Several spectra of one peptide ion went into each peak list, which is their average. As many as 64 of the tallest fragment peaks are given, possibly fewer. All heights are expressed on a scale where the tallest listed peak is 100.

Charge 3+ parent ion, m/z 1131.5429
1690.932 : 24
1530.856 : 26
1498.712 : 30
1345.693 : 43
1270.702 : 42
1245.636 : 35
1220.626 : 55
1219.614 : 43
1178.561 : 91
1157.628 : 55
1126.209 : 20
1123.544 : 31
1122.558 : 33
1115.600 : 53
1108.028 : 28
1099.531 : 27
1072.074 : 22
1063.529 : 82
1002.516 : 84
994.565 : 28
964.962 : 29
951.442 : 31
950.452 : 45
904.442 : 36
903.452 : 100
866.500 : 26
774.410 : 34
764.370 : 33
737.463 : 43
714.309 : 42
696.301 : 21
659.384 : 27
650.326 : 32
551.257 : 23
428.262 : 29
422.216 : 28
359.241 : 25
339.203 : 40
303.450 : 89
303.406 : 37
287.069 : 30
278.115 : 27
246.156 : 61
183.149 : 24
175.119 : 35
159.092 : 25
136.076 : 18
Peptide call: HNAVEVNWIDPNNGWETATELVEDTQAIAR
Confidence in the match: confident, 99%
PTMs: none
Molecular formula: C147H222N42O51
Monoisotopic mass: 3391.6069 Da
Order taken from the database: H1-V4, P11-A18, T19-E20, T25-A27
Labelled peaks:
175.119  y1 +R
246.156  y2 +A
359.241  y3 +I
659.384  y6 +TQA
774.410  y7 +D
903.452  y8 +E
1002.516  y9 +V
1115.600  y10 +L
1345.693  y12 +TE
1108.028  y20 2+
422.216  b4
551.257  b5 +E
650.326  b6 +V
764.370  b7 +N
950.452  b8 +W
1063.529  b9 +I
1178.561  b10 +D
1099.531  y20-NH3 2+
159.092  imm(W)
904.442  y8 isotope
951.442  b8 isotope

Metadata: Sample: Escherichia coli. Fragmentation was done with HCD.